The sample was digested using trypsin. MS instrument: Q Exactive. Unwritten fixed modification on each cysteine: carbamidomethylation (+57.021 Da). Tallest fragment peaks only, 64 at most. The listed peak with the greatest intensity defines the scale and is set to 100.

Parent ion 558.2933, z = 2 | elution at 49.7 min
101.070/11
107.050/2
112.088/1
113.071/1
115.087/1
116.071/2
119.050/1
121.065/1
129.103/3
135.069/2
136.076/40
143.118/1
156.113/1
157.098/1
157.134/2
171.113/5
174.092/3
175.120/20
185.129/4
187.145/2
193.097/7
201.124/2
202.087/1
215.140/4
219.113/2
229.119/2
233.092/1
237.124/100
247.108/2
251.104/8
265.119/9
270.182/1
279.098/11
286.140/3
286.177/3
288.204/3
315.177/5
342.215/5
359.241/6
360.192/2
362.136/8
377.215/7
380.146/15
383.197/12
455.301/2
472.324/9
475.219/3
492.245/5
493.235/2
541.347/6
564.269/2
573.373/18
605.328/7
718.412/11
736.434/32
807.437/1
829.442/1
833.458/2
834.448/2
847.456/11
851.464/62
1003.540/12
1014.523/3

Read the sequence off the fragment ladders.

Converting the precursor at m/z 558.2933 (2+) to neutral mass gives 1114.572 Da.

For the y series, read from the C-terminus and start from water plus a proton (19.018):
y1 175.120: +156.102 = R
y2 288.204: +113.084 = L/I
y3 359.241: +71.037 = A
y4 472.324: +113.083 = L/I
y5 573.373: +101.049 = T
y6 736.434: +163.061 = Y
y7 851.464: +115.030 = D
y8 1014.523: +163.059 = Y
What remains between the final y ion and the whole peptide (MH+)? 101.06 = T

b ladder as read from the N-terminus, with a proton (1.007) as the base:
b2 265.119: +264.112 = a mass that would fit T + Y
b3 380.146: +115.027 = D

It matches TYDYTLALR, which is 1114.566 Da by calculation. Telling L from I takes more than these masses.

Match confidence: 99%
Peaks accounted for:
ion	m/z
immonium R-NH3	112.088
immonium Y	136.076
int LA-CO	157.134
y1	175.120
int LA	185.129
int TL-CO	187.145
int TL	215.140
a2	237.124
b2-H2O	247.108
int YD-CO	251.104
b2	265.119
int YD	279.098
int TLA	286.177
y2	288.204
y3-NH3	342.215
y3	359.241
b3-H2O	362.136
b3	380.146
y4-NH3	455.301
y4	472.324
y5	573.373
y6	736.434
y7-H2O	833.458
y7	851.464
y8	1014.523
Further peaks fit a co-eluting peptide: IGVEILDTTR [z=2] - b2 171.113, b3 270.182, y3 377.215, y4 492.245, y5 605.328, y6 718.412, y7 847.456, y9 1003.540